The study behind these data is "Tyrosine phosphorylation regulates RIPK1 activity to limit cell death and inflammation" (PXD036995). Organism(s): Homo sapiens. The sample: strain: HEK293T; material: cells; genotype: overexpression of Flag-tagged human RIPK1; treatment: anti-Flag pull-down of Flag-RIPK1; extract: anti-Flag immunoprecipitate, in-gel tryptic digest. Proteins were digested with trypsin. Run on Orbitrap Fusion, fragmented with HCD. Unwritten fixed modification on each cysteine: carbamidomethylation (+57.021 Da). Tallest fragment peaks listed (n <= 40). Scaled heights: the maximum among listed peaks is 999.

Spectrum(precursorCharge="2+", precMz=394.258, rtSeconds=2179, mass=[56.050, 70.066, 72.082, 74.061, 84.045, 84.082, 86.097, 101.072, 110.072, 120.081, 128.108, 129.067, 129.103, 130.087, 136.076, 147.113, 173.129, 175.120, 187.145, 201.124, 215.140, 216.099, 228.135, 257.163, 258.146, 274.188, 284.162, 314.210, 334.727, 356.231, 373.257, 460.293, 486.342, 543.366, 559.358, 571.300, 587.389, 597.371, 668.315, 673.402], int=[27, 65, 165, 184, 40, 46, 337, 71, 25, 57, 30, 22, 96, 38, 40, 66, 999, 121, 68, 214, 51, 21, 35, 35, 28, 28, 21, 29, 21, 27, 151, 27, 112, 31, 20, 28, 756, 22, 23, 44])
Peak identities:
175.12 → y(1) +R
274.19 → y(2) +V
373.26 → y(3) +V
486.34 → y(4) +I
587.39 → y(5) +T
201.12 → b(2) +TV
257.16 → y(2)-NH3
356.23 → y(3)-NH3
334.73 → y(6)-H2O++
284.16 → b(3)-H2O
74.06 → a(1)
173.13 → a(2)
187.15 → int(TI-CO)
215.14 → int(TI)
314.21 → int(VTI)
72.08 → imm(V)
86.10 → imm(L/I)
Possible identities:
  TVTIVVR	near certain
Bonds covered: 5 of 6 | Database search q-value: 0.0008 | Organism: Homo sapiens | Observed mass: 786.501 Da